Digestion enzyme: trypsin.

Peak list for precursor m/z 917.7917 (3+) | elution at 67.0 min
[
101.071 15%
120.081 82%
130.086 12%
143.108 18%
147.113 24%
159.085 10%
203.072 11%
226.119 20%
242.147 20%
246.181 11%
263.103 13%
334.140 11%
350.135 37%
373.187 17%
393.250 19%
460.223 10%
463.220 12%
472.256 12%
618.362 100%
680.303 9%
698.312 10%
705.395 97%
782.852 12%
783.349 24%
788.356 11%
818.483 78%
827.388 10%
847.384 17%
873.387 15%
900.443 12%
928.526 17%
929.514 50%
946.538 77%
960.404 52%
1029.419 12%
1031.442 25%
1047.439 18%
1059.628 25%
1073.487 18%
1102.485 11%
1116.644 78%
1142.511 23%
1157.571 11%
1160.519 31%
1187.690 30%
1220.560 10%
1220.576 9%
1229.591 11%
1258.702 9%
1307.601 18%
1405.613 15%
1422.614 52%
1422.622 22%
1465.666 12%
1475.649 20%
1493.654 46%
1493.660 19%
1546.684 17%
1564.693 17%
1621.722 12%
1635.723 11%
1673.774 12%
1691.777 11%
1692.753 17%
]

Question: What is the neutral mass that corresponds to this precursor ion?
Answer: A neutral mass of 2750.353 Da follows from (m/z − 1.00728) × 3.

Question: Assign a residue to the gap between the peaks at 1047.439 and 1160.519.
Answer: The residue matching the gap of 113.080 is leucine or isoleucine (L/I), residue mass 113.084.

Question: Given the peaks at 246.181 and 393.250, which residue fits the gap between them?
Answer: Gap 147.069: phenylalanine (F), residue mass 147.068.

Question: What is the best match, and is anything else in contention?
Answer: {"SDFLGDTHSSIFDAAAGIQLSPQFVK": 0.99}

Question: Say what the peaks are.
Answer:
m/z 147.113: y1
m/z 246.181: y2
m/z 393.250: y3
m/z 618.362: y5
m/z 705.395: y6
m/z 818.483: y7
m/z 946.538: y8
m/z 1059.628: y9
m/z 1116.644: y10
m/z 1187.690: y11
m/z 1258.702: y12
m/z 350.135: b3
m/z 463.220: b4
m/z 873.387: b8
m/z 960.404: b9
m/z 1047.439: b10
m/z 1160.519: b11
m/z 1307.601: b12
m/z 1422.614: b13
m/z 1493.654: b14
m/z 1564.693: b15
m/z 782.852: b15++
m/z 1635.723: b16
m/z 1692.753: b17
m/z 130.086: y1-NH3
m/z 928.526: y8-H2O
m/z 929.514: y8-NH3
m/z 1029.419: b10-H2O
m/z 1142.511: b11-H2O
m/z 1475.649: b14-H2O
m/z 1546.684: b15-H2O
m/z 1465.666: a14
m/z 226.119: PQ internal
m/z 263.103: DF internal
m/z 334.140: FDA internal
m/z 373.187: PQF internal
m/z 460.223: SPQF internal
m/z 472.256: PQFV internal
m/z 101.071: immonium Q
m/z 120.081: immonium F

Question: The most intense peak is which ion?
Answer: That's y5 at m/z 618.362, in other words the last 5 residues (PQFVK), charge 1+.

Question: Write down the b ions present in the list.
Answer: b3, b4, b8, b9, b10, b11, b12, b13, b14, b15, b16 and b17.